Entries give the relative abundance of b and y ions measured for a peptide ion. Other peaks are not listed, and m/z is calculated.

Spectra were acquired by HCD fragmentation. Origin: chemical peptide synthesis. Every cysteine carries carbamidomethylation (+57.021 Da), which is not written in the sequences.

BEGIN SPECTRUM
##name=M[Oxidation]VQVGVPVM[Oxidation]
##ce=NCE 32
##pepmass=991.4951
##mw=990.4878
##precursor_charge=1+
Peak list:
'166.053','23' (y1)
'247.111','12' (b2)
'265.122','9' (y2)
'362.174','100' (y3)
'375.170','41' (b3)
'461.243','3' (y4)
'474.238','10' (b4)
'531.260','25' (b5)
'617.333','2' (y6)
'630.328','13' (b6)
END SPECTRUM

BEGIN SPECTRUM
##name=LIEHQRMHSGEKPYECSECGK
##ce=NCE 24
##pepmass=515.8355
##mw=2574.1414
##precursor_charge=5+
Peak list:
'227.175','50' (b2)
'364.165','75' (y3)
'493.208','50' (y4)
'523.272','25' (b8 2+)
'580.240','100' (y5)
'612.633','50' (b15 3+)
'665.977','25' (b16 3+)
'694.988','50' (b17 3+)
'740.270','50' (y6)
END SPECTRUM

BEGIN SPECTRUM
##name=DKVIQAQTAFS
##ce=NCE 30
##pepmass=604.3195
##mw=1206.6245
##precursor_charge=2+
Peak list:
'106.050','34' (y1)
'244.129','10' (b2)
'253.118','100' (y2)
'343.198','8' (b3)
'392.222','4' (b7 2+)
'442.745','14' (b8 2+)
'456.282','18' (b4)
'478.264','11' (b9 2+)
'584.340','24' (b5)
'624.299','4' (y6)
'655.377','18' (b6)
'783.436','14' (b7)
'884.484','15' (b8)
'955.521','48' (b9)
END SPECTRUM

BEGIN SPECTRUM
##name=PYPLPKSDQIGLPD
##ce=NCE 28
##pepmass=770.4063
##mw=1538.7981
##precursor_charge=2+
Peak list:
'231.098','100' (y2)
'261.123','18' (b2)
'344.182','3' (y3)
'358.176','4' (b3)
'471.260','8' (b4)
'598.819','3' (b11 2+)
'640.348','3' (y12 2+)
'655.361','3' (b12 2+)
'1026.526','2' (b9)
'1069.552','6' (y10)
'1139.609','3' (b10)
'1196.631','4' (b11)
'1279.689','7' (y12)
'1309.715','24' (b12)
END SPECTRUM